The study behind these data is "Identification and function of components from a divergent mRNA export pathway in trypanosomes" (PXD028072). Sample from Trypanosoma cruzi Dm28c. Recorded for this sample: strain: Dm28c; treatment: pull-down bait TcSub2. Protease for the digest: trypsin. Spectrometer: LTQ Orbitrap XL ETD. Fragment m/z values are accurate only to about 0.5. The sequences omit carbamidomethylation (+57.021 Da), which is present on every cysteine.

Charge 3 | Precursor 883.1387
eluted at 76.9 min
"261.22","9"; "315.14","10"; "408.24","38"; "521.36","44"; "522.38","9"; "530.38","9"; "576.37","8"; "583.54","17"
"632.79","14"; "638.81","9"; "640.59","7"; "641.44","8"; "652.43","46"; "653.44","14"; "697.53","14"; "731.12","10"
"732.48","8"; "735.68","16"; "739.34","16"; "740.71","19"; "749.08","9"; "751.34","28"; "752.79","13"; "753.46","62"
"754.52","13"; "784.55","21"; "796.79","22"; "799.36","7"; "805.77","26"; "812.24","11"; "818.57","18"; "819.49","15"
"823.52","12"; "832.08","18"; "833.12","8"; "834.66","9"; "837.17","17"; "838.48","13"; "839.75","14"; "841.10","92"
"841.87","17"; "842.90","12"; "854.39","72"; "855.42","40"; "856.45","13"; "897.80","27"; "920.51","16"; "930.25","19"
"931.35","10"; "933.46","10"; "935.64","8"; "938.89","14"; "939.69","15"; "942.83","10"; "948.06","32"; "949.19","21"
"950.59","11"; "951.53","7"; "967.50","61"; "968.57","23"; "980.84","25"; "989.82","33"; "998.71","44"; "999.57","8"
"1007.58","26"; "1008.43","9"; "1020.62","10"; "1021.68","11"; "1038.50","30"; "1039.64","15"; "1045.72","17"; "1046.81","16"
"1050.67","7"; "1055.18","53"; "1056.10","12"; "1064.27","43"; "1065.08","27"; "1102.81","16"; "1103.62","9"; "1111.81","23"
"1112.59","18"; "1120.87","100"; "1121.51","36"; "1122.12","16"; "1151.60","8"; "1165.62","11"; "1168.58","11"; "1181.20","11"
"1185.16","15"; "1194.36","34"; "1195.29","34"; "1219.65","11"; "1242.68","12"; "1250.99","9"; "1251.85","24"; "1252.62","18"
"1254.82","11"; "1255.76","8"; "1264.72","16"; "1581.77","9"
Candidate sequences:
#1 TGRPLLIIADDVESEALTTMIFNK (99%)
Theoretical neutral mass: 2646.3939 Da; Explained intensity: 57%; Measured neutral mass: 2646.394 Da; Order not shown by the fragments: T1-R3, P4-I7, I8-A9, S14-E15, N23-K24
Fragment annotation:
- 261.22: y2
- 315.14: b3
- 408.24: y3
- 521.36: y4
- 522.38: y4 13C
- 583.54: b11^2
- 632.79: b12^2
- 652.43: y5
- 653.44: y5 13C
- 697.53: b13^2
- 751.34: b7
- 753.46: y6
- 754.52: y6 13C
- 799.36: y14^2
- 805.77: b15^2
- 832.08: b16-H2O^2
- 841.10: b16^2
- 854.39: y7
- 855.42: y7 13C
- 897.80: b17^2
- 935.64: b9
- 948.06: b18^2
- 967.50: y8
- 968.57: y8 13C
- 989.82: b19-H2O^2
- 998.71: b19^2
- 1020.62: y9-H2O
- 1038.50: y9
- 1039.64: y9 13C
- 1050.67: b10
- 1055.18: b20-H2O^2
- 1064.27: b20^2
- 1111.81: b21-H2O^2
- 1120.87: b21^2
- 1165.62: b11
- 1194.36: b22^2
- 1254.82: y11
- 1255.76: y11 13C
- 1264.72: b12